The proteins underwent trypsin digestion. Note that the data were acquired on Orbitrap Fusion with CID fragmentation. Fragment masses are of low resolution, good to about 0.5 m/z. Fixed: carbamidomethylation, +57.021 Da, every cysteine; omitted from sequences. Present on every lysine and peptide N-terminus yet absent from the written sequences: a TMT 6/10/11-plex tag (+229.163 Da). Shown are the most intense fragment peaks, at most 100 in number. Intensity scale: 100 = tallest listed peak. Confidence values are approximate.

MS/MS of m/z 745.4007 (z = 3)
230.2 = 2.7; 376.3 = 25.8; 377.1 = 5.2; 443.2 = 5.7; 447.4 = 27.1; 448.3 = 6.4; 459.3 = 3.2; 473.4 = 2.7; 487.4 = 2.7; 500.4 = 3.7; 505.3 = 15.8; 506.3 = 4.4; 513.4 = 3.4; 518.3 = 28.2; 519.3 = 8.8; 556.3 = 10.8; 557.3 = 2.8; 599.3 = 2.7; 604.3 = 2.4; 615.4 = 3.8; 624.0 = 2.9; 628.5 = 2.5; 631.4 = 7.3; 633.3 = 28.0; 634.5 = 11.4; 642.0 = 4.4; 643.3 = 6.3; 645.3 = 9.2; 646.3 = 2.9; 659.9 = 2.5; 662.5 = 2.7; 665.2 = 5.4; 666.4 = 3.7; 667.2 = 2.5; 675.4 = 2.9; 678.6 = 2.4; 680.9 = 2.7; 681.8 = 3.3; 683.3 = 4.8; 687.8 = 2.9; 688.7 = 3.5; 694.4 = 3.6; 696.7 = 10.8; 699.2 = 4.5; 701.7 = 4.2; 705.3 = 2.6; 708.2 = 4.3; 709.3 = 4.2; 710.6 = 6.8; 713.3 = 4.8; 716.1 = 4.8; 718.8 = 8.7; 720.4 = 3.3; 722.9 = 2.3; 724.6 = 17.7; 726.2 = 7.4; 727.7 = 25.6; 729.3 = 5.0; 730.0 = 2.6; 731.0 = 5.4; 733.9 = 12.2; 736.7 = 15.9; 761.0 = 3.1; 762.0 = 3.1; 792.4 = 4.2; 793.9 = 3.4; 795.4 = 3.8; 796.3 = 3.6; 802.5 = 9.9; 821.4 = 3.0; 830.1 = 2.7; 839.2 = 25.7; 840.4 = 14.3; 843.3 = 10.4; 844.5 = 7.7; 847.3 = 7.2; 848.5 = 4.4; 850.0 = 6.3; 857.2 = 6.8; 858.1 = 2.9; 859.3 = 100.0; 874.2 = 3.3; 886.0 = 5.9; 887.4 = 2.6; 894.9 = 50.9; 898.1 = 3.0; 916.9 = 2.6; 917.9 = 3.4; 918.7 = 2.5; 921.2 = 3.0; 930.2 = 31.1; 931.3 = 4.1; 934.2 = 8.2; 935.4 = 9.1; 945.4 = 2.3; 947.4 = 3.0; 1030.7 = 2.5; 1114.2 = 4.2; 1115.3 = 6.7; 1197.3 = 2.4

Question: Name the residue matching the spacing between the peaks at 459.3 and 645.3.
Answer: Here the gap is 186.0, a match for tryptophan (W) with its residue mass of 186.1.

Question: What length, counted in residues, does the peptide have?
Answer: It has 15 residues.

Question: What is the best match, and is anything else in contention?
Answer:
  TQWPTPQEYDQLAAK | 0.99

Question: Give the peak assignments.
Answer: 859.3 is b12(2+) | 894.9 is b13(2+) | 930.2 is b14(2+) | 518.3 is y3 | 447.4 is y2 | 376.3 is y1 | 696.7 is y10(2+) | 802.5 is b11(2+) | 645.3 is b3 | 631.4 is y4 | 448.3 is y2 isotope | 377.1 is y1 isotope | 795.4 is y12(2+) | 459.3 is b2 | 646.3 is b3 isotope

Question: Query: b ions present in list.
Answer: b2, b3, b11, b12, b13 and b14.